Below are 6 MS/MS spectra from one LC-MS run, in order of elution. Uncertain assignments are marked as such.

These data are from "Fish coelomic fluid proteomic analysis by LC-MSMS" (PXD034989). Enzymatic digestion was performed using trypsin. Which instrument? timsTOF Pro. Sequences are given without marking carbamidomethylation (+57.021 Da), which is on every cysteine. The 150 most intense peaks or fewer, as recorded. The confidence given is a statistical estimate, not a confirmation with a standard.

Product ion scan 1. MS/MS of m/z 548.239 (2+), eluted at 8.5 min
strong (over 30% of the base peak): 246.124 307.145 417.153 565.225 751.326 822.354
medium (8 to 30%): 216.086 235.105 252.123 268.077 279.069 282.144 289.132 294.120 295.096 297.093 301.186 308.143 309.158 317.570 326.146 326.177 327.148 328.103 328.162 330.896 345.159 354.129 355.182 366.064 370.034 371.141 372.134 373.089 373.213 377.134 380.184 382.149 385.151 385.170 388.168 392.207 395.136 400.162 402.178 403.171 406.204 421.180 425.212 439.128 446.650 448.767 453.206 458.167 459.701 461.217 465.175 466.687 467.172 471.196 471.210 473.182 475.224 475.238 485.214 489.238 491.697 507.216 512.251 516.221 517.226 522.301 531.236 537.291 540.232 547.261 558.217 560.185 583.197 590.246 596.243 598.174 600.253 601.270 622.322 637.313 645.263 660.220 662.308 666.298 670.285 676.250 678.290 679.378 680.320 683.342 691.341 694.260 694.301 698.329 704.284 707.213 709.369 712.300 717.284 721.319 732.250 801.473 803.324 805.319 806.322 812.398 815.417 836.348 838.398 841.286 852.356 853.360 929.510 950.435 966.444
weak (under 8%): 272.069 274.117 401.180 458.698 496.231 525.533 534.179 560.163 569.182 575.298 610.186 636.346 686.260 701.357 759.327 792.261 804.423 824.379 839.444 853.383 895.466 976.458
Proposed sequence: CIAGQCVCK [likely]
Marked peaks: 246.124 = a2 | 274.117 = b2 | 289.132 = y2-H2O | 307.145 = y2 | 327.148 = b3-H2O | 345.159 = b3 | 402.178 = b4 | 403.171 = y7-NH3++ | 406.204 = y3 | 694.301 = y5 | 751.326 = y6 | 805.319 = y7-NH3 | 822.354 = y7

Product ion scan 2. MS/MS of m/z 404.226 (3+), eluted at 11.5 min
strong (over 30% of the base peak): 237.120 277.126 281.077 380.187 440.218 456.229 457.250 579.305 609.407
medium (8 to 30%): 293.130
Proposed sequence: ETELELVHIK [toss-up]
Marked peaks: 609.407 = y5

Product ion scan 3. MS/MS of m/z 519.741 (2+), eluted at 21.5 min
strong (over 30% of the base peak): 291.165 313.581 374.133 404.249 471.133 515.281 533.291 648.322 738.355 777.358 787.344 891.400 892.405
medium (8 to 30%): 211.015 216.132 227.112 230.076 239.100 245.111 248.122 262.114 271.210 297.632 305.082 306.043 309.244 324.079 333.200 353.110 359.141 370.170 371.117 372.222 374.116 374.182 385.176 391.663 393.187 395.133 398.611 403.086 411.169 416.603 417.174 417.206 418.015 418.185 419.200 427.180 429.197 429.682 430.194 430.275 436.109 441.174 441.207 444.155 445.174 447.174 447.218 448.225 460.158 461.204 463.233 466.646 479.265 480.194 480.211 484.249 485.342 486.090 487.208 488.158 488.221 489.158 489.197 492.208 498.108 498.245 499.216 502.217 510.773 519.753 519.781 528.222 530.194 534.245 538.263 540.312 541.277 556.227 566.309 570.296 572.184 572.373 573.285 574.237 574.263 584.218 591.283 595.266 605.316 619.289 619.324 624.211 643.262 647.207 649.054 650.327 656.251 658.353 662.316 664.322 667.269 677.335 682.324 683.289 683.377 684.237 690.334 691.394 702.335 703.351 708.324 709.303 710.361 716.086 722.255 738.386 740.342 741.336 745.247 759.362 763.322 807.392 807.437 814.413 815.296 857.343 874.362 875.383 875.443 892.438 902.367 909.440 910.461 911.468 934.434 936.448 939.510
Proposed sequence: FNEDEISGK [very likely]
PTMs: none | Molecular formula: C44H67N11O18 | Explained intensity: 24%
Marked peaks: 262.114 = b2 | 291.165 = y3 | 374.116 = internal-EDE | 374.133 = b3-NH3 | 404.249 = y4 | 488.158 = internal-NEDE | 515.281 = y5-H2O | 533.291 = y5 | 648.322 = y6 | 777.358 = y7 | 874.362 = b8-H2O | 891.400 = y8 | 892.405 = y8 isotope

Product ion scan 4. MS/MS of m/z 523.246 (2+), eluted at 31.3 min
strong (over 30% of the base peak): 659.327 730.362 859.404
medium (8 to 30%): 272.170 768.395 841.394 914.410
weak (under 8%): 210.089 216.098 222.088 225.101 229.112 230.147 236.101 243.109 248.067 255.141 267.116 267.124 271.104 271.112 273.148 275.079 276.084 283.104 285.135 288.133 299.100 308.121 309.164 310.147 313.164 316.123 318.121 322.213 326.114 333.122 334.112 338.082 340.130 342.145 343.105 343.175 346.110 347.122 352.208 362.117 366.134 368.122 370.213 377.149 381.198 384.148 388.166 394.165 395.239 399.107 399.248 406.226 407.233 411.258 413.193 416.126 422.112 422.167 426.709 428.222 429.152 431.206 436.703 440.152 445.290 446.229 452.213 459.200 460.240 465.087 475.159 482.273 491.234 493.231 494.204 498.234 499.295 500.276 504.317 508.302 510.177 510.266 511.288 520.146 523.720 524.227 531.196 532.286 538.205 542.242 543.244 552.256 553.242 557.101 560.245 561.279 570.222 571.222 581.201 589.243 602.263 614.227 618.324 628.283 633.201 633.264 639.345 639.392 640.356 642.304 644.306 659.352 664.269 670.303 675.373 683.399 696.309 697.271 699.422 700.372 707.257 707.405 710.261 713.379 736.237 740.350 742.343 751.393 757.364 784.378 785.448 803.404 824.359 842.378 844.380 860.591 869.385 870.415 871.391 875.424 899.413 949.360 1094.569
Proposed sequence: WEACNIPR [very likely]
PTMs: only the fixed ones | Molecular formula: C45H68N14O13S | Explained intensity: 49%
Marked peaks: 255.141 = y2-NH3 | 272.170 = y2 | 275.079 = internal-CN | 288.133 = a2 | 388.166 = internal-CNI | 459.200 = internal-ACNI | 475.159 = internal-EACN | 482.273 = y4-NH3 | 499.295 = y4 | 642.304 = y5-NH3 | 659.327 = y5 | 730.362 = y6 | 841.394 = y7-H2O | 842.378 = y7-NH3 | 859.404 = y7

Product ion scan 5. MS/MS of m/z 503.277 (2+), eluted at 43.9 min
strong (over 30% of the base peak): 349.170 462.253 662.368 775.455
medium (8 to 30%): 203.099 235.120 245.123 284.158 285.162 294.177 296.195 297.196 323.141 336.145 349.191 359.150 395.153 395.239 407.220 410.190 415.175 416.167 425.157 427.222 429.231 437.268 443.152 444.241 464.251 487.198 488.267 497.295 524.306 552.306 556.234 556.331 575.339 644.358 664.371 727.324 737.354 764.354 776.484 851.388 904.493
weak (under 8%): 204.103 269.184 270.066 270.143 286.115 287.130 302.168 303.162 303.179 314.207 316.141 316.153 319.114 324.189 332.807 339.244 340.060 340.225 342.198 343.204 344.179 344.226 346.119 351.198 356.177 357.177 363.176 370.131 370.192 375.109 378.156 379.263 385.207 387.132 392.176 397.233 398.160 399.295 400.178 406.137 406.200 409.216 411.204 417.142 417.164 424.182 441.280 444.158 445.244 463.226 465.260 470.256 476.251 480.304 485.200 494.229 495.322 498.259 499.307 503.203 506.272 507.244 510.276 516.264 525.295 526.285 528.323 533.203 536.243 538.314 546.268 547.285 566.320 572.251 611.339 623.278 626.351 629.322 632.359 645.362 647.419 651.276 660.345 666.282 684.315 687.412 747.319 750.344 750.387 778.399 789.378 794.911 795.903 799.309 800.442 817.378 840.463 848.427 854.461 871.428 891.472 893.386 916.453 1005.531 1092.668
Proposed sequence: TELSLLDSK [very likely]
PTMs: none | Molecular formula: C43H76N10O17 | Explained intensity: 33%
Marked peaks: 203.099 = a2 | 296.195 = internal-LSL-H2O | 314.207 = internal-LSL | 342.198 = internal-LLD | 344.179 = b3 | 349.170 = y3 | 429.231 = internal-SLLD | 444.241 = y4-H2O | 445.244 = y4-H2O isotope | 462.253 = y4 | 526.285 = b5-H2O | 575.339 = y5 | 644.358 = y6-H2O | 645.362 = y6-H2O isotope | 662.368 = y6 | 775.455 = y7 | 904.493 = y8

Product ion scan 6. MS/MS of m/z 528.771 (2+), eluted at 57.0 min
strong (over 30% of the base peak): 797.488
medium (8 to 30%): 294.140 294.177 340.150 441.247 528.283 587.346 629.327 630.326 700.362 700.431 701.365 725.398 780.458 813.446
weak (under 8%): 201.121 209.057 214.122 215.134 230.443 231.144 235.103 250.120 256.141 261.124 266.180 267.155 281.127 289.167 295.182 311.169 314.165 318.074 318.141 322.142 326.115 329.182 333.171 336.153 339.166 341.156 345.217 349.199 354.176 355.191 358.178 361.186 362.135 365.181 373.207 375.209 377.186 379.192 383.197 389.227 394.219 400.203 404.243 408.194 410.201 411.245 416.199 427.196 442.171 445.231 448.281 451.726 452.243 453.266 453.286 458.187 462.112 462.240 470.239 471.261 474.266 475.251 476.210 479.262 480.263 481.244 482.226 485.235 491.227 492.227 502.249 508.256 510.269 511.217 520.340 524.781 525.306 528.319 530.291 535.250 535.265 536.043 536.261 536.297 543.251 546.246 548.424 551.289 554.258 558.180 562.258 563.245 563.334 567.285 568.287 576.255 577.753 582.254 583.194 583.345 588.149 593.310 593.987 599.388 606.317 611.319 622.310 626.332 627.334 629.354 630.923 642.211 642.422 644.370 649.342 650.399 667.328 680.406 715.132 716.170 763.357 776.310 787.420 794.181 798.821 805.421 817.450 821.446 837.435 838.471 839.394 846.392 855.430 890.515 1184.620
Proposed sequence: ENLATSFFK [likely]
Marked peaks: 294.177 = y2 | 295.182 = y2 isotope | 329.182 = a3 | 339.166 = b3-H2O | 340.150 = b3-NH3 | 341.156 = b3-NH3 isotope | 410.201 = b4-H2O | 441.247 = y3 | 510.269 = y4-H2O | 611.319 = y5-H2O | 629.327 = y5 | 700.362 = y6 | 763.357 = b7 | 813.446 = y7